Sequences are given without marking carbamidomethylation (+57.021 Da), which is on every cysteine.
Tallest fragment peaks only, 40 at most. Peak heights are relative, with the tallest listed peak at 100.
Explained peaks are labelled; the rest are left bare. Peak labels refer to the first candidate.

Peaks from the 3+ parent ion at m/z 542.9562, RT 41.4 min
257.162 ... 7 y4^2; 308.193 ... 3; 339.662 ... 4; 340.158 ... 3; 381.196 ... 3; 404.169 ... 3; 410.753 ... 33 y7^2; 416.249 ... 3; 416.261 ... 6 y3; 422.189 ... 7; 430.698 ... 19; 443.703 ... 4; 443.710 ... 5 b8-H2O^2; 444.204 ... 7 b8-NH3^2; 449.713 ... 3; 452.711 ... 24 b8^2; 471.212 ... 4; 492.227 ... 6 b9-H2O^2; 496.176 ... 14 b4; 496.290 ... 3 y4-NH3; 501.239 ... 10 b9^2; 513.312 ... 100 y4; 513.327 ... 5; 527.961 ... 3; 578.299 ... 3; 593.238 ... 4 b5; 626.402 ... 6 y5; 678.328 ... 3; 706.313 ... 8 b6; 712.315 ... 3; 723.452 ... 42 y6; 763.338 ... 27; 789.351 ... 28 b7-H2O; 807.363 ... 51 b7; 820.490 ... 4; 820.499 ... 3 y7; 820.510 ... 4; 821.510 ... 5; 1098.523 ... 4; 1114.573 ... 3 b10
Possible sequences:
  NDEHPITPPIPQIR - 99%
PTMs: none
Calculated mass: 1625.8526 Da
Precursor error: -3.6 ppm
Explained intensity: 76%
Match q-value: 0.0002
Protein match: 2-aminoethylphosphonate--pyruvate transaminase (NEF87_002045, A0ABY6HQH5)
Organism: Candidatus Lokiarchaeum
Precursor neutral mass: 1625.847 Da

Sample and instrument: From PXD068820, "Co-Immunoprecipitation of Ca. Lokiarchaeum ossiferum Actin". The sample was obtained from Candidatus Lokiarchaeum ossiferum. The sample: material: formaldehyde-crosslinked cell lysate; treatment: IgG beads (control); extract: immunoprecipitation, on-bead digest. The enzyme used for digestion was trypsin. The data come from timsTOF HT.